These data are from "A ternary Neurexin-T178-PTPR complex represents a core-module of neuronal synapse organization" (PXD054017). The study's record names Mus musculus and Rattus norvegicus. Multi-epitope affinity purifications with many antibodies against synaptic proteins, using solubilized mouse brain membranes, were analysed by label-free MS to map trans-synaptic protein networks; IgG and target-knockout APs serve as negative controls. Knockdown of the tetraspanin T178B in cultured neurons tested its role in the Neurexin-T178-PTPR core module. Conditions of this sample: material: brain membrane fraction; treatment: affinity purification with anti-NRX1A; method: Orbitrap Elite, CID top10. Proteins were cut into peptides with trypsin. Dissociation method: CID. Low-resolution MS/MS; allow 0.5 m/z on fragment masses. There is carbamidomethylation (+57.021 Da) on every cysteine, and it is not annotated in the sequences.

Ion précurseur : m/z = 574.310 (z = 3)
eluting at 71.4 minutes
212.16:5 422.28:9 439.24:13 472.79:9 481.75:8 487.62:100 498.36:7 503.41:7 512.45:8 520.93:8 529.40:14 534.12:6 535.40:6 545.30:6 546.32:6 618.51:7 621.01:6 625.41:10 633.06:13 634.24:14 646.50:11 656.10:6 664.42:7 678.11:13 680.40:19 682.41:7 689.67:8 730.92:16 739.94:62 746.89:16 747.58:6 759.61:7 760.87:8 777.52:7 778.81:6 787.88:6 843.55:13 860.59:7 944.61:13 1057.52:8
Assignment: ELPNPLLTYQLYEK, confident, 99%
Share of listed intensity explained: 53%
Backbone bonds with an ion: 7 of 13
Residues whose order the peaks leave open: E1-L2, P3-N4, P5-L6, Q10-L11, Y12-K14
Marked peaks: 439.24: y3; 680.40: y5; 843.55: y6; 944.61: y7; 472.79: y7++; 1057.52: y8; 529.40: y8++; 634.24: y10++; 739.94: y12++; 664.42: b6; 777.52: b7; 535.40: y4-NH3; 625.41: y10-H2O++; 682.41: y11-H2O++; 730.92: y12-H2O++; 646.50: b6-H2O; 860.59: b8-H2O; 512.45: b9-H2O++; 633.06: b11-H2O++; 422.28: y3-NH3 or y6++